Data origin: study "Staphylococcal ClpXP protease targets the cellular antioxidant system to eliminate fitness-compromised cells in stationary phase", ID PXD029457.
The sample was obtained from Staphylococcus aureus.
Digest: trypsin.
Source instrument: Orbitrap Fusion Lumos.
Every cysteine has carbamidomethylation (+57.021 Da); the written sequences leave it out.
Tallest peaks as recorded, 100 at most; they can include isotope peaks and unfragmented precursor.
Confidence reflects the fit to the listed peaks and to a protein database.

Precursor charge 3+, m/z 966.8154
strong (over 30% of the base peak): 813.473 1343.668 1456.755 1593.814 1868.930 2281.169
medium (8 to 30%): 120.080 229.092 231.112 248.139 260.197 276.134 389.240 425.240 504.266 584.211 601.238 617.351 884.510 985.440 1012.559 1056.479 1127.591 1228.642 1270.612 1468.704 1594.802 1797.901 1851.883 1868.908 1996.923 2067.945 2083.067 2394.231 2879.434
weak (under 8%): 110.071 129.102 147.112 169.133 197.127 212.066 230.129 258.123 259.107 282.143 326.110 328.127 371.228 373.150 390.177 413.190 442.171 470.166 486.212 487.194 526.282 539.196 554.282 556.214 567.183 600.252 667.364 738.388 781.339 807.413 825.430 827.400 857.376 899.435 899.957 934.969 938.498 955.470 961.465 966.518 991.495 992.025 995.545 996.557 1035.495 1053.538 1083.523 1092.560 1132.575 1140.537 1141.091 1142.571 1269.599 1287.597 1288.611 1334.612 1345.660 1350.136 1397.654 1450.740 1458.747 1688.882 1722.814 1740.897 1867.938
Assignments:
* 147.11 = y1
* 260.20 = y2
* 389.24 = y3
* 504.27 = y4
* 617.35 = y5
* 813.47 = y7
* 884.51 = y8
* 1012.56 = y9
* 1127.59 = y10
* 1228.64 = y11
* 1343.67 = y12
* 1456.76 = y13
* 1593.81 = y14
* 1797.90 = y16
* 1868.93 = y17
* 934.97 = y17++
* 2083.07 = y19
* 1092.56 = y20++
* 2281.17 = y21
* 1141.09 = y21++
* 276.13 = b2
* 390.18 = b3
* 129.10 = y1-H2O
* 371.23 = y3-H2O
* 995.55 = y9-NH3
* 1132.58 = y21-NH3++
* 258.12 = b2-H2O
* 259.11 = b2-NH3
* 373.15 = b3-NH3
* 486.21 = b4-H2O
* 487.19 = b4-NH3
* 600.25 = b5-H2O
* 601.24 = b5-NH3
* 1083.52 = b10-H2O
* 1140.54 = b11-H2O
* 1996.92 = b18-H2O
* 2067.95 = b19-H2O
* 248.14 = a2
* 169.13 = internal-PV-CO
* 197.13 = internal-PV
* 229.09 = internal-NN
* 413.19 = internal-AGFH
* 425.24 = internal-PVLD
* 554.28 = internal-PVLDE
* 667.36 = internal-PVLDEL
* 110.07 = imm(H)
* 120.08 = imm(F)
What it could be:
1. QFNNNPTTIAGFHLDTDQAPVLDELK (confidence 99%)
Modifications: none
Formula: C128H196N34O43
Error: +1.7 ppm
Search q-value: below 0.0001